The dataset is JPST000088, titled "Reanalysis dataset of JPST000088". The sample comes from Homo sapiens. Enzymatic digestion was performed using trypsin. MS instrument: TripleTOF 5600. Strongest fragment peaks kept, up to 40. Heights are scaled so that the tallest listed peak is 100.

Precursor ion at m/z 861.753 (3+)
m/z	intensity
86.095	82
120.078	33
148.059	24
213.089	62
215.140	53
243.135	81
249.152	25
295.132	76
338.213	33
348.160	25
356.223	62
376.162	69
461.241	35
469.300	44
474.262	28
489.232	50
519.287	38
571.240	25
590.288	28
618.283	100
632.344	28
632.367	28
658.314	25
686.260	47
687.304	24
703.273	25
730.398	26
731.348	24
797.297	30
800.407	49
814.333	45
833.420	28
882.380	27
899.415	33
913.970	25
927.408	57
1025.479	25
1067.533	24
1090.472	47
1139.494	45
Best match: ELLLYPC[Carbamidomethyl]GQQDQLPDYLELFE, probable
Mods: carbamidomethylation on C7
Backbone bonds with an ion: 7 of 20
Observed mass: 2582.237 Da
Peaks accounted for: 618.283 internal PDYLE, 86.095 imm(L/I), 243.135 b2, 295.132 y2, 356.223 b3, 215.140 a2, 489.232 internal LPDY, 686.260 internal PC[Carbamidomethyl]GQQD, 469.300 b4, 120.078 imm(F), 338.213 b3-H2O, 632.367 b5, 1025.479 y8, 148.059 y1